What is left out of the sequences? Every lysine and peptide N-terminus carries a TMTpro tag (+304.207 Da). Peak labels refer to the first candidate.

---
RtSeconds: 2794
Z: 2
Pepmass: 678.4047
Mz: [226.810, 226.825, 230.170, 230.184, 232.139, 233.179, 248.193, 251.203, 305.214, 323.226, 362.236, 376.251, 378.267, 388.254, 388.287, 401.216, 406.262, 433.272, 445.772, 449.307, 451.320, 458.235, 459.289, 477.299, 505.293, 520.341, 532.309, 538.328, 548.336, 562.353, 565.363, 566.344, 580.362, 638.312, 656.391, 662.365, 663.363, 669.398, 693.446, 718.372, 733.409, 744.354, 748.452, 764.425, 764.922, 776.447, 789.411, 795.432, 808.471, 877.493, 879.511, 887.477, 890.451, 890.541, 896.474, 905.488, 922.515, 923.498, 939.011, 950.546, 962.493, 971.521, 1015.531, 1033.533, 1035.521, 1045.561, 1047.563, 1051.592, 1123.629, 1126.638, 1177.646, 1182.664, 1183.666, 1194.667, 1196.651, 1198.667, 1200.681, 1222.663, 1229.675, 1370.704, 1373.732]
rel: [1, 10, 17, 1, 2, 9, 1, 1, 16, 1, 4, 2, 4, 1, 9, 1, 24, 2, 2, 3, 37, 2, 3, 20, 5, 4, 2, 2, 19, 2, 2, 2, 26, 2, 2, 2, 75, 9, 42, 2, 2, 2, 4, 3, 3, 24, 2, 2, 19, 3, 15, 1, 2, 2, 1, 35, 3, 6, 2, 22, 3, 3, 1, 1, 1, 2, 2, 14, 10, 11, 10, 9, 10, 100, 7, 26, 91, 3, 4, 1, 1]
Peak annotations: 451.320 (y1 +K); 580.362 (y2 +E); 693.446 (y3 +I); 808.471 (y4 +D); 879.511 (y5 +A); 950.546 (y6 +A); 406.262 (b1 +T); 477.299 (b2 +A); 548.336 (b3 +A); 663.363 (b4 +D); 776.447 (b5 +I); 905.488 (b6 +E); 562.353 (y2-H2O); 459.289 (b2-H2O); 887.477 (b6-H2O); 378.267 (a1); 449.307 (a2); 520.341 (a3); 748.452 (a5); 877.493 (a6); 669.398 (parent-H2O²⁺); 305.214 (whole tag)
Call: TAADIEK
Confidence: very strong, 99%
Mods: only the fixed ones
Molecular formula: C47[13C]14H104N10[15N]4O19
Monoisotopic mass: 1354.7953 Da
Mass error: -0.4 ppm
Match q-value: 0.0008
Measured neutral mass: 1354.795 Da
Order not shown by the fragments: none

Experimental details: Digestion: trypsin. These spectra were measured on Orbitrap Fusion Lumos.